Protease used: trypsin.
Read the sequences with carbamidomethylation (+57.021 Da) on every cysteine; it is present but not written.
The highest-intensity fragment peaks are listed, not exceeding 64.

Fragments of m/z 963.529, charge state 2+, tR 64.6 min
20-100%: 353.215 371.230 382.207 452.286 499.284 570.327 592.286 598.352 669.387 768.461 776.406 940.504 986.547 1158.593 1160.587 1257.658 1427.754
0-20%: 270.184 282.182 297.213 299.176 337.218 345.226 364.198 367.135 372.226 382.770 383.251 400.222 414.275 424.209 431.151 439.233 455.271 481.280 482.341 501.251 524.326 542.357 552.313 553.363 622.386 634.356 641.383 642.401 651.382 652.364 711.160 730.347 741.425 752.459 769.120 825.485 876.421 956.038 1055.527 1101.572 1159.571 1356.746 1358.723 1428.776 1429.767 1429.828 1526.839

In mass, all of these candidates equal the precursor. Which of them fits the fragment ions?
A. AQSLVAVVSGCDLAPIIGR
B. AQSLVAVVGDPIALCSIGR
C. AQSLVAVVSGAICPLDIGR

Option B, AQSLVAVVGDPIALCSIGR. The counts of b and y ions that match are 11 for A, 17 for B and 11 for C.

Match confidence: very strong
Marked peaks: 282.182 int(PIA), 345.226 y3, 371.230 int(SLVA), 372.226 a4, 382.207 b4-H2O, 400.222 b4, 481.280 b5-H2O, 499.284 b5, 552.313 b6-H2O, 570.327 b6, 592.286 y5, 651.382 b7-H2O, 652.364 b7-NH3, 669.387 b7, 768.461 b8, 776.406 y7, 825.485 b9, 940.504 b10, 986.547 y9, 1101.572 y10, 1158.593 y11, 1257.658 y12, 1356.746 y13, 1427.754 y14, 1526.839 y15